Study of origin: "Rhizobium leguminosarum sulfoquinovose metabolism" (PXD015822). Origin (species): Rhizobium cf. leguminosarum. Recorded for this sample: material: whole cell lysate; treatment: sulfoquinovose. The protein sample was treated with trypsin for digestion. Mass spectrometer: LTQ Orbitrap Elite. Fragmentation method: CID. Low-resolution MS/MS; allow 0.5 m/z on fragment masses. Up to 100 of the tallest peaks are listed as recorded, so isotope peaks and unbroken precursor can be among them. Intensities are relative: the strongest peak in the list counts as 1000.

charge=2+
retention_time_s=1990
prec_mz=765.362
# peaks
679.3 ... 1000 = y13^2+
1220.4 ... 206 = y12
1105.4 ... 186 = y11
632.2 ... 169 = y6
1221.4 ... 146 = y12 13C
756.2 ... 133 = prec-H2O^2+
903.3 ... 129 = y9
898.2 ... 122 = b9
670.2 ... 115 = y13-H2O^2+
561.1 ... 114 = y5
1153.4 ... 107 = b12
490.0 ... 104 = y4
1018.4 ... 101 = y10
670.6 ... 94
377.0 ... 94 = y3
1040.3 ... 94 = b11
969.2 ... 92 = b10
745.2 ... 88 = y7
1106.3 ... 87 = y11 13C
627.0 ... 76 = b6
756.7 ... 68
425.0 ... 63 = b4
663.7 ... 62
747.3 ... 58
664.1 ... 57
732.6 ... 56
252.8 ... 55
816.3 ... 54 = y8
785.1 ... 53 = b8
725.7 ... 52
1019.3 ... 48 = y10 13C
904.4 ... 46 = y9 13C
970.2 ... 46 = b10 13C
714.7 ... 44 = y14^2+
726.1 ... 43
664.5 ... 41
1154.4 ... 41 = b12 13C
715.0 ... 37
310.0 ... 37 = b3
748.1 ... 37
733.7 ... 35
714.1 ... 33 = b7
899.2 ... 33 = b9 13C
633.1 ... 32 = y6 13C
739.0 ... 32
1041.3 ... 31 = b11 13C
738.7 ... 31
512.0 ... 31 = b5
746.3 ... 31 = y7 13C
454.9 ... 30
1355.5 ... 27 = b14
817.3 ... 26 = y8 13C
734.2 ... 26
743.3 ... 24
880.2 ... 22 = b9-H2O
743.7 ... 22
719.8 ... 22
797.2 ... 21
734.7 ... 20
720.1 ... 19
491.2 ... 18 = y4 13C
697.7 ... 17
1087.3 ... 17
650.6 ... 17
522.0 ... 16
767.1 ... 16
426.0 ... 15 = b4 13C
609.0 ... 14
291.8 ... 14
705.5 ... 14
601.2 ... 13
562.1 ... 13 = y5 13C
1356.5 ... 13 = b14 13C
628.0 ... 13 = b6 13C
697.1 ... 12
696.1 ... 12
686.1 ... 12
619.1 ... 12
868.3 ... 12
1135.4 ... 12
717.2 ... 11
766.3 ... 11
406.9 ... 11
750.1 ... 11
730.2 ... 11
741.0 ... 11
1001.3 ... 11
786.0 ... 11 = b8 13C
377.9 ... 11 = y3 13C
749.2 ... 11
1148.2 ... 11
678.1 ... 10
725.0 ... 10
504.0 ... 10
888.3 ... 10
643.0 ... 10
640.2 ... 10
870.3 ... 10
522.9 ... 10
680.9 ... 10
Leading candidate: TAHDSDSALAAISDR (prob. 0.99)
Calculated monoisotopic mass: 1528.7118 Da
Bonds covered: 13 of 14
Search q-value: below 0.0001